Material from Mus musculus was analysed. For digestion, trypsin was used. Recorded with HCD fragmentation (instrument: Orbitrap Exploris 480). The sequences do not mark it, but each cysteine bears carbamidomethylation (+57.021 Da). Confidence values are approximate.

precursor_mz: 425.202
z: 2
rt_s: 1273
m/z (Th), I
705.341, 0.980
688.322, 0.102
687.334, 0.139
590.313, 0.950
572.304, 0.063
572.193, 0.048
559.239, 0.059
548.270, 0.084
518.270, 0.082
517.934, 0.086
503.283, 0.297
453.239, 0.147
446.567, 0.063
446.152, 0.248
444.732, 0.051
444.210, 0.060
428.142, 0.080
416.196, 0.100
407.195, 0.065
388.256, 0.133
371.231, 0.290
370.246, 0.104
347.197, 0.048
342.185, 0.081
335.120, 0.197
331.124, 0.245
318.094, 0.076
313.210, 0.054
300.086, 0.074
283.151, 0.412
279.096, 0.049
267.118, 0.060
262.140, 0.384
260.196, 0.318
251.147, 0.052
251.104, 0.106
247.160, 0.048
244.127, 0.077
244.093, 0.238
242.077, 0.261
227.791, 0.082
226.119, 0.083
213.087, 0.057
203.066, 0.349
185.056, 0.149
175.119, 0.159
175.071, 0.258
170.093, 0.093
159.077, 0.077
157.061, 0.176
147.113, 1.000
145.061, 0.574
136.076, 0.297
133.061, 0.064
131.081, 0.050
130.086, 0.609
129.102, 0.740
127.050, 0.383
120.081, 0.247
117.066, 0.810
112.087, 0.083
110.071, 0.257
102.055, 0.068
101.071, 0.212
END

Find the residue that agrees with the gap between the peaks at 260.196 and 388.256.
The gap comes to 128.060. The residue that fits is glutamine (Q), residue mass 128.059.

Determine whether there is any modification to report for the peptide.
Nope.

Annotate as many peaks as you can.
y1+ 147.113 | y2+ 260.196 | y3+ 388.256 | y4+ 503.283 | y5+ 590.313 | y6+ 705.341 | b2+ 145.061 | y1-H2O+ 129.102 | y1-NH3+ 130.086 | y3-H2O+ 370.246 | y3-NH3+ 371.231 | y5-H2O+ 572.304 | y6-H2O+ 687.334 | y6-NH3+ 688.322 | b2-H2O+ 127.050 | b3-H2O+ 242.077 | b6-H2O+ 572.193 | a2+ 117.066 | p-H2O++ 416.196 | int SD-CO 175.071 | int SD-H2O 185.056 | int SD 203.066 | int DQ 244.093 | int DSD 318.094 | int SDQ 331.124 | int SDQL 444.210 | int DSDQ 446.152 | Imm-Q 101.071

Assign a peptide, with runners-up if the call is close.
#1 GSDSDQLK (near certain, 99%)

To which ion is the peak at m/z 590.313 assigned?
You are looking at y5+ at m/z 590.313, which corresponds to the last 5 residues (SDQLK), charge 1+.

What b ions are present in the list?
b2.